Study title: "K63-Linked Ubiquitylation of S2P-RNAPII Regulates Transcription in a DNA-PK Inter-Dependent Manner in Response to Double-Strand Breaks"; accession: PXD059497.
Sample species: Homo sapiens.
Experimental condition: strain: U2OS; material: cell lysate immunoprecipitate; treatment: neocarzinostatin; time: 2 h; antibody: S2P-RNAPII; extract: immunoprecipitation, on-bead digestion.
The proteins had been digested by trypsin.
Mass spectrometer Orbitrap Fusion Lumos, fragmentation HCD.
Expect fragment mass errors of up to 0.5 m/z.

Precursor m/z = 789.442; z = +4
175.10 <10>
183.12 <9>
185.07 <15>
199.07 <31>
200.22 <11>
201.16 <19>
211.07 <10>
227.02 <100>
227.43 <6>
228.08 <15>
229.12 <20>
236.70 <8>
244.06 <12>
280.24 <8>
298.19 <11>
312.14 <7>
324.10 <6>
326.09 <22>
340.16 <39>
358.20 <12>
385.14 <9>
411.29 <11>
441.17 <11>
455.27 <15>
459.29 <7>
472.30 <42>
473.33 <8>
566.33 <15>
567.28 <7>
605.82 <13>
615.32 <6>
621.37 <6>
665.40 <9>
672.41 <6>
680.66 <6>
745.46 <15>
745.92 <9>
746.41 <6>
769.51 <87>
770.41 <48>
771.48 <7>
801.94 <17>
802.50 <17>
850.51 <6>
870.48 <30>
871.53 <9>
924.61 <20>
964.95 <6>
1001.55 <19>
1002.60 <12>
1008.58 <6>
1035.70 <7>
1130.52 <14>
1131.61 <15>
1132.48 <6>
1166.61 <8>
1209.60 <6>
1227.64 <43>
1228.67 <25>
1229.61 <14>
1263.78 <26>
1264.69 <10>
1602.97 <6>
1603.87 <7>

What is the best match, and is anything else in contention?
* DIASKKPLLSPIPELPEVPEMTPSIPSIR [near certain]

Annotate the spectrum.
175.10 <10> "y1"
183.12 <9> "none"
185.07 <15> "none"
199.07 <31> "none"
200.22 <11> "none"
201.16 <19> "a2"
211.07 <10> "b2-H2O"
227.02 <100> "none"
227.43 <6> "none"
228.08 <15> "none"
229.12 <20> "b2"
236.70 <8> "y4^2"
244.06 <12> "none"
280.24 <8> "none"
298.19 <11> "none"
312.14 <7> "none"
324.10 <6> "none"
326.09 <22> "none"
340.16 <39> "none"
358.20 <12> "y3-NH3"
385.14 <9> "y7^2"
411.29 <11> "none"
441.17 <11> "none"
455.27 <15> "y4-NH3"
459.29 <7> "none"
472.30 <42> "y4"
473.33 <8> "y4 iso1"
566.33 <15> "none"
567.28 <7> "none"
605.82 <13> "none"
615.32 <6> "a6"
621.37 <6> "none"
665.40 <9> "none"
672.41 <6> "y6"
680.66 <6> "none"
745.46 <15> "b14^2"
745.92 <9> "none"
746.41 <6> "none"
769.51 <87> "y7"
770.41 <48> "y7 iso1"
771.48 <7> "none"
801.94 <17> "b15^2"
802.50 <17> "none"
850.51 <6> "b16^2"
870.48 <30> "y8"
871.53 <9> "y8 iso1"
924.61 <20> "none"
964.95 <6> "none"
1001.55 <19> "y9"
1002.60 <12> "y9 iso1"
1008.58 <6> "none"
1035.70 <7> "b10-H2O"
1130.52 <14> "y10"
1131.61 <15> "none"
1132.48 <6> "none"
1166.61 <8> "none"
1209.60 <6> "y11-H2O"
1227.64 <43> "y11"
1228.67 <25> "y11 iso1"
1229.61 <14> "none"
1263.78 <26> "b12"
1264.69 <10> "b12 iso1"
1602.97 <6> "b15"
1603.87 <7> "b15 iso1"

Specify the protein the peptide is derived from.
Cell division cycle-associated protein 2 (CDCA2, Q69YH5), residues 582 to 610.